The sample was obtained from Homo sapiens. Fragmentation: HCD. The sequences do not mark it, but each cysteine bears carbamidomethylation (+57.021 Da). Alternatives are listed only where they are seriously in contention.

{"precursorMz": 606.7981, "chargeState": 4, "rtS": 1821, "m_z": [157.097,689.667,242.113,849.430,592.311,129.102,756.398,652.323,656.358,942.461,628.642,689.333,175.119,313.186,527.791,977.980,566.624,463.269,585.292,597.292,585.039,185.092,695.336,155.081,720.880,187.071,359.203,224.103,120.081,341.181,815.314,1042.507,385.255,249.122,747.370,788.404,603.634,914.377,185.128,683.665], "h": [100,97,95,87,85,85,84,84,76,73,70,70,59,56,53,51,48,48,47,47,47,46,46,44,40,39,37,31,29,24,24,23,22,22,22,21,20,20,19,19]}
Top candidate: SPGVEAGEGEAEKEEAGAQGRPLR (prob. 99%)
Mods: none
Molecular formula: C99H162N32O39
Calculated monoisotopic mass: 2423.1677 Da
Precursor error: -1.8 ppm
Share of listed intensity explained: 75%
Backbone bonds with an ion: 15 of 23
From protein: Phostensin (PPP1R18, Q6NYC8)
Taxon: Homo sapiens
Measured neutral mass: 2423.163 Da
Peak labels:
  155.08 internal PG
  157.10 a2
  175.12 y1
  185.09 b2
  187.07 internal GE
  224.10 b3-H2O
  242.11 b3
  313.19 a4
  341.18 b4
  385.26 y3
  463.27 y9^2
  527.79 y10^2
  566.62 y16^3
  585.04 y23^4
  585.29 y23^4 iso1
  592.31 y11^2
  628.64 y18^3
  652.32 y19^3
  656.36 y12^2
  695.34 y20^3
  720.88 y13^2
  747.37 y22^3
  756.40 y14^2
  849.43 y16^2
  942.46 y18^2
  977.98 y19^2
  1042.51 y20^2